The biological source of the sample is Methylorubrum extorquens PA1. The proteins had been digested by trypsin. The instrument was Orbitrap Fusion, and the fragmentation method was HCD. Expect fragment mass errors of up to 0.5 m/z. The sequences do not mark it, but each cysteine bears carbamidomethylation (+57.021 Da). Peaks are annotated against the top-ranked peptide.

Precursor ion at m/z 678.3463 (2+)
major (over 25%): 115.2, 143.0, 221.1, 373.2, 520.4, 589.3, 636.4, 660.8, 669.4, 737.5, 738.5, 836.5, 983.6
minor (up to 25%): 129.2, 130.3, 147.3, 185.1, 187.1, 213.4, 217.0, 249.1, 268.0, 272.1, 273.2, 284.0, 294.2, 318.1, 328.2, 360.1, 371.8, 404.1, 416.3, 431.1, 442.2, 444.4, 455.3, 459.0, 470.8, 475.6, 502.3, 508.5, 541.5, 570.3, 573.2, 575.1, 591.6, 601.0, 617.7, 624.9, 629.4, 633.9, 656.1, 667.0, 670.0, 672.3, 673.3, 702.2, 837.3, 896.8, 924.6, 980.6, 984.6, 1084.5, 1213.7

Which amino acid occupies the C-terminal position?
Lysine, i.e. K.

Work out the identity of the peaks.
y1 147.3, y2 294.2, y4 508.5, y5 636.4, y6 737.5, y7 836.5, y8 983.6, y9 1084.5, y10 1213.7, b2 143.0, b3 272.1, b4 373.2, b5 520.4, y1-H2O 129.2, b5-H2O 502.3, a2 115.2, parent-H2O²⁺ 669.4, y6 13C 738.5, y8 13C 984.6

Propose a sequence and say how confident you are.
AAETFVTQDVFK [99%]

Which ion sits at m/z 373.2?
Assignment for m/z 373.2: b4, i.e. the first 4 residues (AAET), charge 1+.

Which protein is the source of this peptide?
ABC transporter substrate-binding protein (BK022_06645, A0A1S1P7X0), residues 249 to 260; the same sequence is also encoded elsewhere (other genes: 1).

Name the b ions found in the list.
b2, b3, b4 and b5.

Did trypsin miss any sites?
None present.